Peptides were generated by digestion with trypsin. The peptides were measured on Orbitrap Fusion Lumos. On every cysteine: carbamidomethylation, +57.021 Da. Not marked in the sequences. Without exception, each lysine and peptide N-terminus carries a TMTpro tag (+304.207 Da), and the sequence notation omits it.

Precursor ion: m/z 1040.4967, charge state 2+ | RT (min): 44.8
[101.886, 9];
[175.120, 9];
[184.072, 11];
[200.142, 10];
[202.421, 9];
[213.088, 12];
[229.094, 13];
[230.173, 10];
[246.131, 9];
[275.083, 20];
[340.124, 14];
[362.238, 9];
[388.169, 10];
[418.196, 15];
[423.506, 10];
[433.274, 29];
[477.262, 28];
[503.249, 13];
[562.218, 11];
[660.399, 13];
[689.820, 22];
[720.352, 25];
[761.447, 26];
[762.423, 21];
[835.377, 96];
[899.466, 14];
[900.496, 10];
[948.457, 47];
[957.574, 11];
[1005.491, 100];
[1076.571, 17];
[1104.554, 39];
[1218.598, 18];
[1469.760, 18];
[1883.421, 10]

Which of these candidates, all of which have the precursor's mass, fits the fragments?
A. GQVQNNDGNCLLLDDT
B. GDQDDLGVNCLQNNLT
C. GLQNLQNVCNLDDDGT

Option B, GDQDDLGVNCLQNNLT.

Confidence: fairly confident, 90%
Peak labels:
b(7): 1005.49
b(5): 835.38
b(6): 948.46
b(8): 1104.55
b(2): 477.26
b(4): 720.35
internal NC: 275.08
b(9): 1218.60
internal NN: 229.09
internal NCL: 388.17
b(1): 362.24